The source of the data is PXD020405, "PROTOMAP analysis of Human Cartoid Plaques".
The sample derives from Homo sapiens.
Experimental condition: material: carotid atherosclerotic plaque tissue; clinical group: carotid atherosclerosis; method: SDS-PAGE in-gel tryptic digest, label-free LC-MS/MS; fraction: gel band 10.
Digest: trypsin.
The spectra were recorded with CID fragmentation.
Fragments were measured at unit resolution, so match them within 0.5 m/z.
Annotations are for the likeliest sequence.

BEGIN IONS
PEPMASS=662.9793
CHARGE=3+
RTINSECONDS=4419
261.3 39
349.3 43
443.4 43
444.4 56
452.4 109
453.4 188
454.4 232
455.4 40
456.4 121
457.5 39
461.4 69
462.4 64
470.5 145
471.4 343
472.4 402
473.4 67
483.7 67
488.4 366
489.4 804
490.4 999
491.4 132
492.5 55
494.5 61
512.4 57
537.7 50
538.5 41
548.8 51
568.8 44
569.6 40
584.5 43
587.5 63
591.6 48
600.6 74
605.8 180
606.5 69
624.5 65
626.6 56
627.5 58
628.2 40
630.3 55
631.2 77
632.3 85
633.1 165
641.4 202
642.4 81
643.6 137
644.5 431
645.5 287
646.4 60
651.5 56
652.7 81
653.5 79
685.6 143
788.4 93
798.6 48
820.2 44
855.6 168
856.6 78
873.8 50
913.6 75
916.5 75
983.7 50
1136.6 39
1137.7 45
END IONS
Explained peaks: y2 = 349.3, y3 = 512.4, y8++ = 537.7, y9++ = 587.5, y4 = 641.4, y4 isotope = 642.4, y10++ = 644.5, y5 = 788.4, b8 = 913.6, y6 = 916.5
Peptide candidates:
* IQKLESDVSAQM[Oxidation]EYC[Propionamide]R (favoured)
Precursor neutral mass: 1985.916 Da